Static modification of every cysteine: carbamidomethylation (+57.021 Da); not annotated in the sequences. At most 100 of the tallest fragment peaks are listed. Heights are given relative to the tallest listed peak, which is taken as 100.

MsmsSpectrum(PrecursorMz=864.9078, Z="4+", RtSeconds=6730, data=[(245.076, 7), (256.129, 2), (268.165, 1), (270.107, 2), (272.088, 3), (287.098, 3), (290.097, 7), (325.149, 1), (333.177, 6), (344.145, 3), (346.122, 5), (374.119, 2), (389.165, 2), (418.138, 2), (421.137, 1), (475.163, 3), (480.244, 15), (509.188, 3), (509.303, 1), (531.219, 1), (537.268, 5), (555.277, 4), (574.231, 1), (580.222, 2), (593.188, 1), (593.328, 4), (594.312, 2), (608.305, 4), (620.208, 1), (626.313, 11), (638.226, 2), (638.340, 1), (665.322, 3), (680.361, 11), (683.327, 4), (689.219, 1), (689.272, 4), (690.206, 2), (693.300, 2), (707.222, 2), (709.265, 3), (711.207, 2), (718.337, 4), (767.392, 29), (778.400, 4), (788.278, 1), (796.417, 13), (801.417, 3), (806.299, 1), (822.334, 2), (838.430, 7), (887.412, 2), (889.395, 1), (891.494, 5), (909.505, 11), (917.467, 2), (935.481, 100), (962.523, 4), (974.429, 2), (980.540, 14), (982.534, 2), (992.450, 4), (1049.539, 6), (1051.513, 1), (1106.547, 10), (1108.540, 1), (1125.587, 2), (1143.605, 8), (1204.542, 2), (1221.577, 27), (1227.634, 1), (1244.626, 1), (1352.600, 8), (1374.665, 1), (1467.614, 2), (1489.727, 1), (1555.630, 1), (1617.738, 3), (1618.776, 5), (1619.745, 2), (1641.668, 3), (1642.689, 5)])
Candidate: ASEGPLAGILAYTEDEVVSSDMN(+0.98)GNPASSIFDAK
Estimated probability: 98%
PTMs: deamidation on N23 | Precursor error: +2.7 ppm | Intensity explained: 77% | Backbone bonds with an ion: 15 of 33 | Species: Sordaria macrospora | Observed mass: 3455.602 Da
Peak labels:
245.076	int ED
256.129	int PAS
268.165	int GPL
270.107	b3-18
272.088	int SSD-18
287.098	int N(+0.98)GN
290.097	int SSD
333.177	y3
344.145	int DEV
346.122	int TED
374.119	int EDE
389.165	int VSSD
418.138	int MN(+0.98)GN
421.137	int SSDM
475.163	int TEDE
480.244	y4
509.188	int YTED
537.268	b6-18
555.277	b6
593.328	y5
608.305	b7-18
626.313	b7
665.322	b8-18
680.361	y6
767.392	y7
796.417	b9
838.430	y8
891.494	b10-18
909.505	b10
917.467	y9-18
935.481	y9
962.523	b11-18
980.540	b11
1106.547	y11
1125.587	b12-18
1143.605	b12
1204.542	y12-17
1221.577	y12

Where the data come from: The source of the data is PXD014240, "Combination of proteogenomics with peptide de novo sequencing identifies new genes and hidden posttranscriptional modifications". The sample under study is from Sordaria macrospora. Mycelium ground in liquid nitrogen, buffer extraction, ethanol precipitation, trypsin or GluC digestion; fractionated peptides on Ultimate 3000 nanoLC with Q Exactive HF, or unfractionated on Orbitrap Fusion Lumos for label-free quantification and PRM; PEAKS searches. Conditions of this sample: strain: R19027 (wild type); genotype: wild type; genome: PRJNA391581; material: mycelium; time: 7 days; medium: BMM liquid medium; method: trypsin digestion, pH 8. Proteolytic enzyme: trypsin.